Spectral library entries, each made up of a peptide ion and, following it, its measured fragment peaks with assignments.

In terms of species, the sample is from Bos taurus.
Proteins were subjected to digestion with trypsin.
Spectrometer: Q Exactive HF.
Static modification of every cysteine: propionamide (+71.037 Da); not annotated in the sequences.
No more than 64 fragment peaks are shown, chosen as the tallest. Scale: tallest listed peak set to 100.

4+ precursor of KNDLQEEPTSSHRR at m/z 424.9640
129.066	7	?
129.103	26	?
130.050	5	?
147.113	12	?
157.097	5	?
167.081	6	?
171.113	5	?
175.119	28	y1
195.077	14	?
199.108	9	?
200.104	5	?
203.103	13	?
212.103	8	?
212.978	6	?
213.087	11	?
227.103	9	?
230.114	9	?
231.097	8	?
240.098	7	?
240.132	4	?
241.082	19	?
258.109	7	?
280.820	11	y7^3
295.174	5	?
310.176	5	?
321.676	7	y5^2
333.174	5	?
339.177	38	?
358.172	14	b3
372.197	14	y6^2
390.212	15	?
395.215	14	?
396.184	13	?
411.722	8	y7-H2O^2
412.213	11	y7-NH3^2
418.875	30	?
420.726	100	y7^2
427.183	5	?
450.728	6	?
454.234	6	b4-NH3
459.733	11	?
461.247	24	?
466.193	4	?
471.258	12	b4
476.241	13	y8-H2O^2
485.247	15	y8^2
488.284	15	?
508.263	49	?
531.756	8	?
537.234	7	?
540.762	8	y9-H2O^2
545.248	12	?
549.768	24	y9^2
563.781	5	?
587.270	5	?
589.342	10	?
596.280	5	?
605.283	6	y10-NH3^2
619.342	22	?
625.314	6	y5-NH3
650.317	7	?
666.286	5	?
728.350	10	?
789.420	8	?
Est. probability: 99%

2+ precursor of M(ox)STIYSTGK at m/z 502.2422
70.065	35	?
72.081	37	?
74.060	21	imm(T)
76.262	10	?
78.236	9	?
84.044	14	?
84.081	44	imm(K-NH3)
86.097	68	imm(L/I)
100.738	10	?
102.056	9	?
110.072	11	?
112.087	22	?
115.087	19	?
125.578	13	?
129.102	44	y1-H2O
136.076	32	imm(Y)
147.113	33	y1
158.092	24	?
159.076	13	?
159.835	10	?
168.952	10	?
171.076	11	b2-CH4SO
175.118	100	?
186.087	30	?
199.180	14	?
207.079	15	a2
211.712	9	?
212.974	28	?
219.115	22	?
235.074	25	b2
259.141	55	?
260.195	14	?
285.155	18	?
302.038	12	?
305.180	14	y3
392.213	17	y4
409.238	14	?
416.231	34	?
419.715	16	y8-H2O^2
485.305	29	?
493.260	20	?
555.275	57	y5
668.361	26	y6
757.397	12	?
Est. probability: 99%

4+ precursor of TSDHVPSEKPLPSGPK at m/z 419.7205
116.071	6	?
120.081	100	?
124.039	16	?
129.102	76	y1-H2O
130.087	12	y1-NH3
134.904	7	?
136.076	15	?
143.082	6	?
147.113	14	y1
149.024	11	?
157.134	11	?
166.062	6	?
175.119	30	?
183.148	6	?
187.107	7	?
188.039	10	?
189.087	8	b2
191.118	24	?
201.125	9	?
205.063	12	?
212.103	7	?
212.966	20	?
219.113	14	?
221.128	71	?
240.133	11	?
258.146	6	?
296.122	8	?
301.186	6	y3
303.567	6	?
312.178	6	?
313.192	9	?
340.125	9	?
348.210	6	y7^2
379.547	8	y11^3
402.690	9	?
402.950	12	?
413.177	11	a4
441.173	15	b4
442.231	6	?
472.713	15	?
485.273	34	y5
504.708	16	?
516.289	14	?
520.286	11	y10^2
540.236	8	b5
568.818	19	y11^2
586.294	6	?
601.333	13	?
602.323	14	?
604.281	8	?
618.342	10	y12^2
619.349	15	?
621.332	7	?
625.373	7	?
690.385	19	?
695.406	32	y7
720.345	6	?
733.323	14	?
742.485	6	?
804.364	25	?
940.984	6	?
1136.570	6	?
1406.051	7	?
1638.474	7	?
Est. probability: 99%

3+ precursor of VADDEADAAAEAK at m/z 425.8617
101.071	18	?
102.055	15	imm(E)
110.071	34	?
115.087	15	?
120.081	17	?
124.040	12	?
129.066	12	?
129.102	44	y1-H2O
130.086	11	y1-NH3
136.076	13	?
141.066	9	?
143.082	11	?
143.118	10	a2
147.113	30	y1
157.133	6	?
159.077	7	?
171.113	12	b2
173.128	9	?
175.119	18	?
177.102	9	?
185.130	8	?
187.071	15	?
188.037	9	?
189.086	6	?
200.103	7	?
200.139	9	y2-H2O
201.086	10	?
205.065	10	?
207.114	6	?
212.962	12	?
218.149	33	y2
226.118	8	?
245.077	7	?
272.124	6	int. AAE
316.115	6	int. DEA
329.183	9	y3-H2O
343.160	7	int. AAAE
347.193	10	y3
361.742	10	?
375.740	6	?
390.252	15	?
401.162	6	b4
403.754	13	?
404.257	25	?
412.266	100	?
413.129	6	?
417.258	32	?
418.230	36	y4
421.210	12	?
431.144	12	int. ADDE
442.275	10	?
456.730	6	?
489.266	37	y5
492.251	6	?
492.766	6	?
530.209	16	b5
560.305	15	y6
589.308	6	?
625.320	7	?
633.311	8	?
645.389	8	?
675.332	12	y7
689.353	7	?
716.264	6	b7
Est. probability: 99%

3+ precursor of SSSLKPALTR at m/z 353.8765
74.061	7	imm(T)
84.045	14	?
84.081	33	imm(K-NH3)
86.097	69	imm(L/I)
89.091	4	?
97.949	4	?
102.055	20	?
107.329	4	?
110.071	30	?
111.812	4	?
112.087	5	imm(R-NH3)
115.086	5	?
120.081	9	?
129.066	14	?
129.102	100	?
130.086	13	?
136.075	16	?
141.065	7	?
143.118	10	?
147.076	28	a2
147.113	13	?
155.081	9	?
158.199	4	?
163.977	4	?
173.129	8	?
175.071	15	b2
175.119	17	y1
201.122	7	?
207.112	6	?
209.105	4	?
212.961	8	?
212.981	6	?
218.148	5	?
224.139	7	?
242.184	4	?
244.094	5	b3-H2O
244.166	6	?
260.198	7	?
276.166	12	y2
317.489	4	?
321.158	5	?
323.124	6	?
323.617	6	?
335.678	4	?
343.220	7	y6^2
344.129	12	?
389.248	6	y3
414.457	4	?
419.463	4	?
443.278	8	y8^2
460.286	6	y4
477.272	6	?
486.792	10	y9^2
504.286	6	?
557.340	75	y5
561.273	6	?
685.428	5	y6
851.585	5	?
941.387	5	?
Est. probability: 99%

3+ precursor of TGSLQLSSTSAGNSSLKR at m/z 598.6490
129.102	72	?
131.082	28	a2
136.039	26	?
136.077	42	?
147.112	31	?
154.050	52	?
159.076	92	b2
173.129	45	?
175.119	55	y1
184.169	38	?
201.123	27	?
212.975	47	?
214.081	24	?
214.156	35	?
218.048	24	?
228.097	42	b3-H2O
235.075	53	?
242.150	47	?
246.109	48	b3
258.146	33	int. GSL
275.208	33	?
292.238	18	?
297.126	23	?
298.201	32	?
317.301	20	?
360.807	22	?
390.195	29	?
512.194	21	?
554.290	36	y11^2
566.281	28	?
571.365	23	?
632.320	27	?
640.326	45	?
654.348	100	y13^2
694.323	30	?
709.866	86	y14-NH3^2
718.379	74	y14^2
745.405	27	?
751.354	93	?
753.409	47	?
761.424	69	y7
774.926	31	y15^2
800.424	39	?
832.452	70	y8
864.437	30	?
866.496	56	?
919.485	58	y9
943.470	31	?
961.482	76	?
1194.611	33	y12
1210.761	25	?
1815.531	23	?
Est. probability: 99%